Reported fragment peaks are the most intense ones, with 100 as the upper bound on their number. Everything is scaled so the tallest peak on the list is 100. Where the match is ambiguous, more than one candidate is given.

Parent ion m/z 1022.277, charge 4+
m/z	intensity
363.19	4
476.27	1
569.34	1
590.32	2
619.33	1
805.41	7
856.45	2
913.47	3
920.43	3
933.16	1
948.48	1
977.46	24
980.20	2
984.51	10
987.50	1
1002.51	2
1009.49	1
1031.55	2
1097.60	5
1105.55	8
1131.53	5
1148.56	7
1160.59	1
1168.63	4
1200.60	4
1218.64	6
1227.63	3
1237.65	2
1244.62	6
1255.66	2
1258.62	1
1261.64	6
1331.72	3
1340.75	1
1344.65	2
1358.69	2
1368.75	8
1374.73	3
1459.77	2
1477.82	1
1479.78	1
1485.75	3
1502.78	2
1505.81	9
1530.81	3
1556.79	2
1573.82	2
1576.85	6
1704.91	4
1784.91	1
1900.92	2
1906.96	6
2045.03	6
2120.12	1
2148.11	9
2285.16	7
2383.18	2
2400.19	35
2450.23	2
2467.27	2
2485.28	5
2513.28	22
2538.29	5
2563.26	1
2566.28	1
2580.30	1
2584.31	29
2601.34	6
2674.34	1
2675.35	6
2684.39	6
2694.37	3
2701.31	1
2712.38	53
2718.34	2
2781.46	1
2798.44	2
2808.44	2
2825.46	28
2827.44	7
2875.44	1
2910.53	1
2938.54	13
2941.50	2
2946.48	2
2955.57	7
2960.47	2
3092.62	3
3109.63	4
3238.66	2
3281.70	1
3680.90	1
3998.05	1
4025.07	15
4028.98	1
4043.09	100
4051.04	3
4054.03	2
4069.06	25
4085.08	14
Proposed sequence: RIEAVTGEGAIASLHAQSDQLHDIAQLLK(+43.01)GDSQNLSEK
Confidence in the match: 0.90
Modified residues: carbamylation on K29 | Chemical formula: C172H285N53O62 | Calculated monoisotopic mass: 4085.0778 Da | Backbone bonds with an ion: 26 of 37 | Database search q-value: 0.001 | Species: Enterobacter cloacae | Measured neutral mass: 4085.079 Da | Residues the ladder does not order: R1-V5, T6-E8, S18-D19, Q20-L21, S32-Q33, S36-K38
What each peak is: 363.19 -> y3, 476.27 -> y4, 569.34 -> b5, 590.32 -> y5, 619.33 -> b13-H2O²⁺, 805.41 -> y7, 856.45 -> b8, 913.47 -> b9, 920.43 -> y8, 977.46 -> y9, 984.51 -> b10, 1097.60 -> b11, 1131.53 -> y10-NH3, 1148.56 -> y10, 1168.63 -> b12, 1200.60 -> b23²⁺, 1237.65 -> b13-H2O, 1244.62 -> y11-NH3, 1255.66 -> b13, 1261.64 -> y11, 1340.75 -> a14, 1368.75 -> b14, 1374.73 -> y12, 1477.82 -> a15, 1485.75 -> y13-NH3, 1502.78 -> y13, 1505.81 -> b15, 1556.79 -> y14-NH3, 1573.82 -> y14, 1576.85 -> b16, 1704.91 -> b17, 1784.91 -> y16-NH3, 1906.96 -> b19, 2120.12 -> a21, 2148.11 -> b21, 2285.16 -> b22, 2383.18 -> b23-NH3, 2400.19 -> b23, 2485.28 -> a24, 2513.28 -> b24, 2563.26 -> y23-H2O, 2566.28 -> b25-H2O, 2584.31 -> b25, 2684.39 -> a26, 2694.37 -> b26-H2O, 2701.31 -> y24-NH3, 2712.38 -> b26, 2718.34 -> y24, 2808.44 -> b27-NH3, 2825.46 -> b27, 2910.53 -> a28, 2938.54 -> b28, 3092.62 -> b29-NH3, 3109.63 -> b29, 3281.70 -> b31

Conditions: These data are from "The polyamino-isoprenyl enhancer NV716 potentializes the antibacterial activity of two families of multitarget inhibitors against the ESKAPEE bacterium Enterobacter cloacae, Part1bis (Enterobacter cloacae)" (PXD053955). The sample was taken from Enterobacter cloacae. Conditions of this sample: strain: ATCC 23355; material: cell lysate; extract: streptavidin enrichment of click-labelled proteins. Protease used: trypsin. Run on Q Exactive Plus. Note that fragments of known charge are reported as if singly charged.